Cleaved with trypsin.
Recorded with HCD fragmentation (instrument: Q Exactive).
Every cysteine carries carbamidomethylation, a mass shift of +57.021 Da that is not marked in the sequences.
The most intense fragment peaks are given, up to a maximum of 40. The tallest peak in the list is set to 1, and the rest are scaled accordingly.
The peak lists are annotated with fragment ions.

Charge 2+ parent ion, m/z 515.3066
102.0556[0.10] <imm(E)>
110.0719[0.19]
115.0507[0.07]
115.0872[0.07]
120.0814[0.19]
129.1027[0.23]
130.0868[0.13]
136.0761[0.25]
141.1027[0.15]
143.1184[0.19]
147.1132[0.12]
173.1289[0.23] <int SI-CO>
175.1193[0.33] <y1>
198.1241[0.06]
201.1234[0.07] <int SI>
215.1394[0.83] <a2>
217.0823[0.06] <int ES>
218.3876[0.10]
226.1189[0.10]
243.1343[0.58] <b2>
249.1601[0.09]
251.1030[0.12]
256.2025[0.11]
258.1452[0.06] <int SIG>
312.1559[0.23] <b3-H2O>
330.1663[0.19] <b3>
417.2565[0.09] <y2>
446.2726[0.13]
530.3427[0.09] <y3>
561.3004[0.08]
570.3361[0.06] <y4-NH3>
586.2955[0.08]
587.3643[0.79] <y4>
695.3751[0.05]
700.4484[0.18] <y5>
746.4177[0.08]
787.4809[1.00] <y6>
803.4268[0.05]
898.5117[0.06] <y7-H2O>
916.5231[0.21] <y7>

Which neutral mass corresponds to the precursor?
Neutral mass = 2 × (m/z − 1.00728) = 1028.599 Da.

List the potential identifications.
IESIGLK[GG]R (0.99)

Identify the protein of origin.
PRA1 family protein 2 (PRAF2, O60831), residues 153 to 160.